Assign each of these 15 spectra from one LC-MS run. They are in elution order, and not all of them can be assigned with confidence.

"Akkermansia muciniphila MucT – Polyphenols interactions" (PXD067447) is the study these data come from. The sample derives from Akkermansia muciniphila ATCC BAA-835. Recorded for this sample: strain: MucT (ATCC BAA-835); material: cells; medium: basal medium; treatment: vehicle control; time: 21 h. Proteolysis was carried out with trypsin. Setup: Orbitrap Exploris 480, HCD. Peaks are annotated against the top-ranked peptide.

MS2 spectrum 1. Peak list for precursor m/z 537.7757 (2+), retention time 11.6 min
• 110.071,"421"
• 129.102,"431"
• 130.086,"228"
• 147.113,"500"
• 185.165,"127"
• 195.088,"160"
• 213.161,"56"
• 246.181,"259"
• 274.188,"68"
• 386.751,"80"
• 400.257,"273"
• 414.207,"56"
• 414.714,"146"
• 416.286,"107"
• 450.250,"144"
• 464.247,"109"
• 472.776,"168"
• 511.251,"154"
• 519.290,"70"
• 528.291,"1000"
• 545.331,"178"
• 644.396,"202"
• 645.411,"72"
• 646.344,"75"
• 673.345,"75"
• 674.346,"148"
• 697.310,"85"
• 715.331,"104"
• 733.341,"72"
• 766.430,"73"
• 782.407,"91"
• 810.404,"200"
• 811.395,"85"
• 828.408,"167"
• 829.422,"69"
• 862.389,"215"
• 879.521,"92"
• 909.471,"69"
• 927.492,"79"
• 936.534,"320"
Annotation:
ion	m/z
y2	274.19
y6	733.34
y7	862.39
b2	213.16
y6-H2O	715.33
a2	185.17
Best match: VLEQTDDVR
Probability correct: 90%
Probably mixed in: EGDKVEGIVK, 2+, precursor 537.30. Ions: y1 147.11, y2 246.18, y4 416.29, y5 545.33, y6 644.40, b8 828.41

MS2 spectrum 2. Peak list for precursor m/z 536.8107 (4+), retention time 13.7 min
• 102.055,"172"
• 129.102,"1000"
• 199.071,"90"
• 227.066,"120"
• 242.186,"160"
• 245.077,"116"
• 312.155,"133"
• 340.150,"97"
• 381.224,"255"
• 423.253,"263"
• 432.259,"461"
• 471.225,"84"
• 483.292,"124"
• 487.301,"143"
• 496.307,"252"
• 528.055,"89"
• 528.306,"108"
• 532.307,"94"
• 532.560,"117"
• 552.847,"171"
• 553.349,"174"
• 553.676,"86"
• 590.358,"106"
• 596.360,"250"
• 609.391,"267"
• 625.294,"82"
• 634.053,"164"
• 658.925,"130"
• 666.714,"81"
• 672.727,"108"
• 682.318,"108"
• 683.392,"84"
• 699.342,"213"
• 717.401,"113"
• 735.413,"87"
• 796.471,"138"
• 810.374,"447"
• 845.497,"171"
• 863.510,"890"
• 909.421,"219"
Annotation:
ion	m/z
y3	381.22
y8	863.51
y8++	432.26
y9++	496.31
y10++	552.85
y11++	609.39
y12++	658.93
y15+++	553.35
y16+++	596.36
y17+++	634.05
b2	245.08
b18+++	666.71
y1-H2O	129.10
y8-H2O	845.50
y8-H2O++	423.25
y9-H2O++	487.30
b2-H2O	227.07
b3-H2O	340.15
b5-H2O	625.29
b6-H2O	682.32
b7-H2O	810.37
a1	102.06
parent-H2O++++	532.31
internal-IK	242.19
internal-PGTVK	483.29
parent-H2O++++ isotope	532.56
Best match: EDIERGQVIIKPGTVKPHK
Probability correct: 99%

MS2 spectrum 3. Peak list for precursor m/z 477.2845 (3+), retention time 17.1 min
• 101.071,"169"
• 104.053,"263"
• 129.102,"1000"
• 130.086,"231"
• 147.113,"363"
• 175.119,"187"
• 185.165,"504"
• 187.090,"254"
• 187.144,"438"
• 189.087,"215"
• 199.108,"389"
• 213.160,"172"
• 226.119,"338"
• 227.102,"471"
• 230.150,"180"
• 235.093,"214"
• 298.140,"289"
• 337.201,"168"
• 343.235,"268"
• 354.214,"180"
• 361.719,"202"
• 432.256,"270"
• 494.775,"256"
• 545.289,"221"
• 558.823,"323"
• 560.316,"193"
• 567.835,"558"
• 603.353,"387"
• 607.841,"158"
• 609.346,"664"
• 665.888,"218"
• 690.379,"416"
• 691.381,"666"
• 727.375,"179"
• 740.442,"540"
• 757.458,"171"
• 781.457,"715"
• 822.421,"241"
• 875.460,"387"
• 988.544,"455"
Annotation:
ion	m/z
y1	175.12
y3	432.26
y4	560.32
y5++	337.20
y7	875.46
y8	988.54
y8++	494.78
y9++	558.82
y10++	609.35
y11++	665.89
b2	213.16
a2	185.17
internal-LTK	343.24
imm(Q)	101.07
Best match: VLTKLSDLQKER
Probability correct: 99%

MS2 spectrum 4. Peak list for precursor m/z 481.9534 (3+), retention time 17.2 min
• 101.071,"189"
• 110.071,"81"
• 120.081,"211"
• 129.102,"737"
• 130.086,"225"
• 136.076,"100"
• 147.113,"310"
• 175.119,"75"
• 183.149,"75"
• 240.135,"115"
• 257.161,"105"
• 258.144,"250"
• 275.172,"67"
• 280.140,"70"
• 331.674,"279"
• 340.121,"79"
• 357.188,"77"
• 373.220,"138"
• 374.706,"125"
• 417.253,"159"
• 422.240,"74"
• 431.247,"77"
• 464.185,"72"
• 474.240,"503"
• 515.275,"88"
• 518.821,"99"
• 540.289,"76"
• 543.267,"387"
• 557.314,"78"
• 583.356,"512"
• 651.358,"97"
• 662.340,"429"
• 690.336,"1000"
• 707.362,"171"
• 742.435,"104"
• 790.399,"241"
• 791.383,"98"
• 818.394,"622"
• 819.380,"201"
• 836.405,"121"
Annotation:
ion	m/z
y1	175.12
y3	373.22
y5	583.36
b7	651.36
b8++	374.71
b9++	431.25
imm(H)	110.07
Best match: TGAKVHGPIPLPTR
Probability correct: 90%
Probably mixed in: AREWFQK, 2+, precursor 482.75. Ions: y1 147.11, y2 275.17, b3 357.19, y3 422.24, b4 543.27, b5 690.34, b6 818.39

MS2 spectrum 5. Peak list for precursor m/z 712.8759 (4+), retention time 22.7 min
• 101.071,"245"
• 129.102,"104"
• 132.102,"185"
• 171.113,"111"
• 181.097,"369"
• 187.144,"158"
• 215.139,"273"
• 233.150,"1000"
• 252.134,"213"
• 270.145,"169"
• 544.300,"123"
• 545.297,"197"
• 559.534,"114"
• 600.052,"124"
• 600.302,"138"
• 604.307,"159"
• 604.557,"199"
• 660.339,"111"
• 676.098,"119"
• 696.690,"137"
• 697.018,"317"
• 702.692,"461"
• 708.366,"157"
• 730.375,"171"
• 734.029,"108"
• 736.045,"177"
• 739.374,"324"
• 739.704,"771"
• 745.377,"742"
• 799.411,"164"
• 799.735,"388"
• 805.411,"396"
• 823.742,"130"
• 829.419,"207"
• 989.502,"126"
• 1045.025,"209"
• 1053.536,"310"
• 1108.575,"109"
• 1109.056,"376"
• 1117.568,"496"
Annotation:
ion	m/z
y1	132.10
y2	233.15
y16++	829.42
b18++	989.50
b19++	1053.54
b19+++	702.69
b20++	1117.57
b20+++	745.38
y2-H2O	215.14
b19-NH3++	1045.03
b20-NH3++	1109.06
a1	101.07
parent-H2O++++	708.37
internal-PTA-H2O	252.13
internal-PTA	270.15
Best match: QQMTKLKVYAGASHPHEAQQPTAITL
Probability correct: 60%

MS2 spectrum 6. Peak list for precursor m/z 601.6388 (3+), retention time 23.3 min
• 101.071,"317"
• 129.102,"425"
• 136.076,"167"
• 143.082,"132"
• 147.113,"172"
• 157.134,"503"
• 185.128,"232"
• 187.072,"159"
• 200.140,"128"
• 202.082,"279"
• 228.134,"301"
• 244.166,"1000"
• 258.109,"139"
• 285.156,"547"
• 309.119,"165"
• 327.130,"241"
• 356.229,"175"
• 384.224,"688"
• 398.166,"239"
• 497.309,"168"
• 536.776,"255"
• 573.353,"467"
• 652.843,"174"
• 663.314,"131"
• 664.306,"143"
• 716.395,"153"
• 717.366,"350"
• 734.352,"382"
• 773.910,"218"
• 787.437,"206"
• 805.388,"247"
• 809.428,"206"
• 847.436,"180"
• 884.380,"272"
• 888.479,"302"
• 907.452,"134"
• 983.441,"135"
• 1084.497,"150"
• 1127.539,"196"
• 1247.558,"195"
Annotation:
ion	m/z
y1	147.11
y2	244.17
y8	907.45
y10	1127.54
b2	185.13
y1-H2O	129.10
a2	157.13
internal-GEA	258.11
imm(Q)	101.07
imm(Y)	136.08
Best match: ALQYTVGYGEAKYDPK
Probability correct: 90%

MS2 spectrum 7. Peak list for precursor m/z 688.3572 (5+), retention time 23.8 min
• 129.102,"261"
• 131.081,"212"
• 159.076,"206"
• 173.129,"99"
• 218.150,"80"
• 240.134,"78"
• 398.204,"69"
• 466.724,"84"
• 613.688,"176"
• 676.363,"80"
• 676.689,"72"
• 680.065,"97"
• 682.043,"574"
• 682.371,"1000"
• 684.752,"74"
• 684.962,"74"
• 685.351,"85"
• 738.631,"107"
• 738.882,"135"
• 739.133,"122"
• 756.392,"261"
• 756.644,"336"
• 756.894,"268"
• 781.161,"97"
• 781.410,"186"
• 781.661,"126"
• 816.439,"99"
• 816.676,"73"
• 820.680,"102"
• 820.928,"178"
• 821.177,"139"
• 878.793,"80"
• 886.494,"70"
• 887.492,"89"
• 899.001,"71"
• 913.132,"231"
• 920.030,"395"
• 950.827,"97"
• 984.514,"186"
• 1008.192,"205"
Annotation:
ion	m/z
y2	218.15
y15++	920.03
y15+++	613.69
y17+++	680.07
y23+++	878.79
y24+++	913.13
y25+++	950.83
y26+++	984.51
y27+++	1008.19
b2	159.08
y1-H2O	129.10
b5-H2O	398.20
a2	131.08
parent-H2O^5	684.75
Best match: ASGTVATICGHDGDDAKPYLVKHVREKIEEAK
Probability correct: 90%

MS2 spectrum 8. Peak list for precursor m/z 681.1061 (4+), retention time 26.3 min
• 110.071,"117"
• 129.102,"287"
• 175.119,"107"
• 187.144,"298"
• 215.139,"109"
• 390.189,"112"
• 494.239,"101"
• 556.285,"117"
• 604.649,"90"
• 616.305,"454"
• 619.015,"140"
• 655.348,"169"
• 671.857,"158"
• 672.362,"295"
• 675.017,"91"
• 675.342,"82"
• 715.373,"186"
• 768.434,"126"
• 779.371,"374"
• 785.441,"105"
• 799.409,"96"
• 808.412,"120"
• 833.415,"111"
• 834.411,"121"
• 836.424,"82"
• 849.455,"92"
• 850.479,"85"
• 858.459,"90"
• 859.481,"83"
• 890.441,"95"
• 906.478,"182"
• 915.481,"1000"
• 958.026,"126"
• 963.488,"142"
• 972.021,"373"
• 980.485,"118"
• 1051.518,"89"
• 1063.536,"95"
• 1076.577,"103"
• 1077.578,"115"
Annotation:
ion	m/z
y1	175.12
y4	494.24
y7	779.37
y7++	390.19
y24+++	836.42
b2	215.14
b17++	858.46
b18++	915.48
b19++	972.02
y6-CH4SO	616.31
y7-CH4SO	715.37
b17-H2O++	849.46
b18-H2O++	906.48
a2	187.14
imm(H)	110.07
Best match: TITGIAKEIGHSHPSVSNIVGEM[Oxidation]TAR
Probability correct: 60%

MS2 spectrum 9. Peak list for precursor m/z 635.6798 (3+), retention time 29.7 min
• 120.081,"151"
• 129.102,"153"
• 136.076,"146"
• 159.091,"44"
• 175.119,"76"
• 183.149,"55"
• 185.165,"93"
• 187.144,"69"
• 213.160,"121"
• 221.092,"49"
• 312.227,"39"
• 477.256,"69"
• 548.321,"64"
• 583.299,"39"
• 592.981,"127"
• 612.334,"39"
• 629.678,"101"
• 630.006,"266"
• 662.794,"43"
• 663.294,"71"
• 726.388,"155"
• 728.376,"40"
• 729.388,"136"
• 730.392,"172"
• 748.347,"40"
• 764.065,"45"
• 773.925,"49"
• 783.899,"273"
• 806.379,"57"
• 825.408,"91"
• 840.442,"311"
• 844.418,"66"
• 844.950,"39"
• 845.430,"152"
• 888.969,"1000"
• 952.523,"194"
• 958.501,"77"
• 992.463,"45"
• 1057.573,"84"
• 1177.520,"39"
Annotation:
ion	m/z
y1	175.12
y8	952.52
y10++	612.33
y12++	726.39
y13++	783.90
y14++	840.44
y15++	888.97
y15+++	592.98
b8++	477.26
parent-H2O+++	629.68
parent-NH3+++	630.01
imm(F)	120.08
imm(Y)	136.08
Best match: KPLDVERDPSGIFYIR
Probability correct: 90%

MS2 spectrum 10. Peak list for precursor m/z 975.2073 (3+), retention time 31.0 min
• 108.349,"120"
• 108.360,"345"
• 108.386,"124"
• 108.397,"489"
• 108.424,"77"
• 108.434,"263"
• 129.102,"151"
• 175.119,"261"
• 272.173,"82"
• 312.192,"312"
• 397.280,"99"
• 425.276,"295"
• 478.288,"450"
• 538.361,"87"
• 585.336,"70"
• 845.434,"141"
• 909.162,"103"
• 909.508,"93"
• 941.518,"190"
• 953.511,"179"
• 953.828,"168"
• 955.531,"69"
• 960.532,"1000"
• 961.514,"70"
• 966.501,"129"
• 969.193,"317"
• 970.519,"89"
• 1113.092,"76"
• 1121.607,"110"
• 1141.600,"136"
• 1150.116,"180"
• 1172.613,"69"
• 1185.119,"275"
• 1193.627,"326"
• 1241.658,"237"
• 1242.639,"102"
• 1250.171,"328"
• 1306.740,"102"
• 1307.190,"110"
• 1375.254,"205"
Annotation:
ion	m/z
y1	175.12
y5	585.34
y8++	478.29
y19++	1121.61
y20++	1150.12
y21++	1193.63
y22++	1250.17
y25+++	941.52
b3	312.19
b4	425.28
b5	538.36
b25++	1375.25
y19-NH3++	1113.09
y20-NH3++	1141.60
y21-NH3++	1185.12
y22-NH3++	1241.66
a4	397.28
Best match: TPLIISGPAVVTREQQYDTLRPAIER
Probability correct: 90%

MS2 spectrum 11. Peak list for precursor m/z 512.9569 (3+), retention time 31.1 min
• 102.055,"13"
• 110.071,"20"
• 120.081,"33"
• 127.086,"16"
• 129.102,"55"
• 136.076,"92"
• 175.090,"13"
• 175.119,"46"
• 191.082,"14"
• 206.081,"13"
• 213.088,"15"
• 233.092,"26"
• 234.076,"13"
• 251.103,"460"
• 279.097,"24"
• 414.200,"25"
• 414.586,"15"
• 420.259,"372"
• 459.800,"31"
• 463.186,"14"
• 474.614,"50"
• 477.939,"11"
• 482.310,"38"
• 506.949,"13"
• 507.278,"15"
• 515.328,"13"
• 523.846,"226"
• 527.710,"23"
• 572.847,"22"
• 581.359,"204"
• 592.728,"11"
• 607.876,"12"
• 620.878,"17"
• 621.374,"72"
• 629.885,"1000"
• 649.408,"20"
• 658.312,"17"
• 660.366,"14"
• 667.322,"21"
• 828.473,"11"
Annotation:
ion	m/z
y1	175.12
y5	649.41
y7++	459.80
y8++	523.85
y9++	581.36
y10++	629.89
y10+++	420.26
y11+++	474.61
b2	279.10
y8-NH3++	515.33
y9-NH3++	572.85
y10-H2O++	620.88
y10-NH3++	621.37
a2	251.10
parent-H2O+++	506.95
parent-NH3+++	507.28
internal-PD	213.09
imm(F)	120.08
imm(Y)	136.08
Best match: DYPDKLRLFITR
Probability correct: 99%

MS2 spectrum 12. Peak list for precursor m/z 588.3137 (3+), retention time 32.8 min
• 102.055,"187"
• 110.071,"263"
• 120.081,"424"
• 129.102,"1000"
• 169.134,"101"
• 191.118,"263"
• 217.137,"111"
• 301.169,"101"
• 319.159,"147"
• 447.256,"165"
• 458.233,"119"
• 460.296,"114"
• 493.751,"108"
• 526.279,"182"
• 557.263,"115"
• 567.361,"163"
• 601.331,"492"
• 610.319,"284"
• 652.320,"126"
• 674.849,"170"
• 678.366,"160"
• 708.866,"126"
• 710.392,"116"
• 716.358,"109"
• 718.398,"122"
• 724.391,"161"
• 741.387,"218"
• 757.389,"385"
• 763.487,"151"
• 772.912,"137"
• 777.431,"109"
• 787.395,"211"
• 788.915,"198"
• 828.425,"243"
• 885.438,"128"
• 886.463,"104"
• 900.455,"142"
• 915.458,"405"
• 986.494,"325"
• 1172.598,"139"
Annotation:
ion	m/z
y3	319.16
y4	447.26
y5	610.32
y6	757.39
y7	828.43
y8	915.46
y8++	458.23
y9	986.49
y9++	493.75
y11	1172.60
y12++	652.32
y13++	708.87
y14++	772.91
b4	460.30
b6	678.37
b7	777.43
y1-H2O	129.10
a2	191.12
imm(F)	120.08
Best match: AFKIMSVASAFYKGDK
Probability correct: 99%

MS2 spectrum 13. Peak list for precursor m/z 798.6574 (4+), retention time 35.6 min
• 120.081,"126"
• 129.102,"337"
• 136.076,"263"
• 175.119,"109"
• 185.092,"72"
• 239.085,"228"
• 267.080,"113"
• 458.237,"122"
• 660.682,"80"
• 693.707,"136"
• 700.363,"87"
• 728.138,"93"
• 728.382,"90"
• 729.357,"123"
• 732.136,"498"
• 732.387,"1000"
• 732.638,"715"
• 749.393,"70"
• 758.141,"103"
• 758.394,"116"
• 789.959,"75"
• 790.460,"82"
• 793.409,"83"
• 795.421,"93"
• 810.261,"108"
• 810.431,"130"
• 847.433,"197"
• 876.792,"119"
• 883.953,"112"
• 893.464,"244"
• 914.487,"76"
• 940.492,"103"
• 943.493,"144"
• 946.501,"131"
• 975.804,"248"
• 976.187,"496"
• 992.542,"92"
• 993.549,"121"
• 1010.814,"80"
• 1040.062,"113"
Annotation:
ion	m/z
y1	175.12
y4	458.24
y6	700.36
y7	847.43
y8	946.50
y22+++	876.79
y23+++	914.49
y24+++	943.49
y25++++	732.14
b2	267.08
a2	239.09
imm(F)	120.08
imm(Y)	136.08
y25++++ isotope	732.39
y25++++ 2nd isotope	732.64
Best match: YCPSIEDKIVRFAEKNSHQVFLEPEGR
Probability correct: 90%

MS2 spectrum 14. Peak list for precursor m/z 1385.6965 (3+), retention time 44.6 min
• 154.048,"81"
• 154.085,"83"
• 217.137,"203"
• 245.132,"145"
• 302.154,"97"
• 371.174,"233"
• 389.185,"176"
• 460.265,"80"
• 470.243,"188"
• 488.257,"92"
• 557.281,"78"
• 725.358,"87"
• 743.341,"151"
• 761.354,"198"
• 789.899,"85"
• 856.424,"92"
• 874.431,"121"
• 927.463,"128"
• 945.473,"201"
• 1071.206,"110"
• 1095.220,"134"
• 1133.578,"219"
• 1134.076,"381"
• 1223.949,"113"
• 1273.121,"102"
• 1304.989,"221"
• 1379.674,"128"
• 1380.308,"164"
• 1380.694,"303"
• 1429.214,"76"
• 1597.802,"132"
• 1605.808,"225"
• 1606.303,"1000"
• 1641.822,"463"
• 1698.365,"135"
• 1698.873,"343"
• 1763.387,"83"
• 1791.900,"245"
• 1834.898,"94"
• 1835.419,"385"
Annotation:
ion	m/z
y12++	725.36
y20++	1133.58
b2	245.13
b3	302.15
b4	389.19
b5	488.26
b8	761.35
b9	874.43
b10	945.47
b31++	1605.81
b35++	1835.42
b4-H2O	371.17
b5-H2O	470.24
b6-H2O	557.28
b8-H2O	743.34
b9-H2O	856.42
b10-H2O	927.46
b15-H2O	1380.69
a2	217.14
parent-H2O+++	1379.67
y20++ isotope	1134.08
Best match: MLGSVSGEIAPGSLVNVYDKNGELFGAGFWNESSRTPLR
Probability correct: 90%

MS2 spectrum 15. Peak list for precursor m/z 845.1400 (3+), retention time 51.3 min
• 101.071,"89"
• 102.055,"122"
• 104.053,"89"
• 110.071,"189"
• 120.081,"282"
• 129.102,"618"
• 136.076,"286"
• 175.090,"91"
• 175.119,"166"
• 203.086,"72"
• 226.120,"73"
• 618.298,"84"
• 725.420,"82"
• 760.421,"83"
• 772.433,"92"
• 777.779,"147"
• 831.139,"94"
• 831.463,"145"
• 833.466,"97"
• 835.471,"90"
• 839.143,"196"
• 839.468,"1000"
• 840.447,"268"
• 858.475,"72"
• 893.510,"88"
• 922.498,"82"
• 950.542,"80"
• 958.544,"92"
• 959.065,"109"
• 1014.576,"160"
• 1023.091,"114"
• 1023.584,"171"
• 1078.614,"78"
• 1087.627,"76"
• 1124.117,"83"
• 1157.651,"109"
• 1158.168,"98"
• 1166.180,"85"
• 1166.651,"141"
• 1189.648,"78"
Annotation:
ion	m/z
y1	175.12
y9	1189.65
y16++	958.54
y17++	1023.09
y20++	1166.18
y20+++	777.78
b2	203.09
b6	618.30
y15-NH3++	893.51
y17-NH3++	1014.58
y18-NH3++	1078.61
y20-NH3++	1157.65
a2	175.09
parent-H2O+++	839.14
parent-NH3+++	839.47
imm(E)	102.06
imm(M)	104.05
imm(F)	120.08
y17++ isotope	1023.58
Best match: AMSAKELSALVRSLREELFNLR
Probability correct: 60%